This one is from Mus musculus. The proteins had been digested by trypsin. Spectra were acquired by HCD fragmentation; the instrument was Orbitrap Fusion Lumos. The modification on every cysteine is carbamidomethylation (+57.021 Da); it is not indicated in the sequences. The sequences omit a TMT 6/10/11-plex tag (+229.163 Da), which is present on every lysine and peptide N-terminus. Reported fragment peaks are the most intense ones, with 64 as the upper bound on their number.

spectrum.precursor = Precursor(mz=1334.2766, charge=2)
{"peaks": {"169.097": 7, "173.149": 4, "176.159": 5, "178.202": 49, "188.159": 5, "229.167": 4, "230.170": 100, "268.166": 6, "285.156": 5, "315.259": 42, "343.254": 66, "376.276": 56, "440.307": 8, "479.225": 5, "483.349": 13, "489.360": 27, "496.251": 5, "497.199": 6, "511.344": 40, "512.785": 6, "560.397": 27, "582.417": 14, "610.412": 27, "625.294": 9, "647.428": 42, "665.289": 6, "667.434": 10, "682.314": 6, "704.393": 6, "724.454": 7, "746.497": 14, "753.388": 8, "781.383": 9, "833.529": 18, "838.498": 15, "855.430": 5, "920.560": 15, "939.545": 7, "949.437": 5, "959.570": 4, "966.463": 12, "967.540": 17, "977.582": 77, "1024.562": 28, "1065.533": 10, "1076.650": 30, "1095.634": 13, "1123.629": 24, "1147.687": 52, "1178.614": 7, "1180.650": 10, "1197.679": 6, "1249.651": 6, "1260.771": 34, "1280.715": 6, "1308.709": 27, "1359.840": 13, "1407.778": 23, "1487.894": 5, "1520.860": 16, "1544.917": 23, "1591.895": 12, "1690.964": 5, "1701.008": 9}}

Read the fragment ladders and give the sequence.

Neutral precursor mass: 2666.539 Da, from m/z 1334.2766 at charge 2+.

y series, read from the C-terminus, starting from water plus a proton (19.018):
y1 376.276: +357.258 = K(+229.16)
y2 489.360: +113.084 = L/I
y3 560.397: +71.037 = A
y4 647.428: +87.031 = S
y5 746.497: +99.069 = V
y6 833.529: +87.032 = S
y7 920.560: +87.031 = S
y8 977.582: +57.022 = G
y9 1076.650: +99.068 = V
y10 1147.687: +71.037 = A
y11 1260.771: +113.084 = L/I
y12 1359.840: +99.069 = V
y13 1487.894: +128.054 = Q
y14 1544.917: +57.023 = G
y(n) 1701.008: +156.091 = perhaps R, or G + V (order unknown)
Whole peptide (MH+) minus the last y ion: 966.54 = a gap, not read here

With a proton (1.007) as the starting point, the b ladder from the N-terminus reads:
b1 343.254: +342.247 = L/I with the terminal +229.16
b2 440.307: +97.053 = P
b3 511.344: +71.037 = A
b4 610.412: +99.068 = V
b5 667.434: +57.022 = G
b6 724.454: +57.020 = G
b7 838.498: +114.044 = N
b8 967.540: +129.042 = E
b9 1024.562: +57.022 = G
b10 1123.629: +99.067 = V
b11 1180.650: +57.021 = G
b12 1308.709: +128.059 = Q
b13 1407.778: +99.069 = V
b14 1520.860: +113.082 = L/I
b15 1591.895: +71.035 = A
b16 1690.964: +99.069 = V

Calculated mass 2666.537 Da; matched peptide LPAVGGNEGVGQVIAVGSSVSALK. The masses do not tell L from I, so that choice is not read from the ladders.

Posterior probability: 0.99
Ions assigned: internal-PA 169.097, tag ion 230.170, internal-PAV 268.166, internal-VGQ 285.156, a1 315.259, b1 343.254, y1 376.276, b2 440.307, a3 483.349, y2 489.360, internal-PAVGGN 496.251, b3 511.344, y3 560.397, a4 582.417, b4 610.412, y4 647.428, b5 667.434, b6 724.454, y5 746.497, y6 833.529, b7 838.498, y7 920.560, a8 939.545, y8-H2O 959.570, b8 967.540, y8 977.582, b9 1024.562, y9 1076.650, a10 1095.634, b10 1123.629, y10 1147.687, b11 1180.650, y11 1260.771, a12 1280.715, b12 1308.709, y12 1359.840, b13 1407.778, y13 1487.894, b14 1520.860, y14 1544.917, b15 1591.895, b16 1690.964, y16 1701.008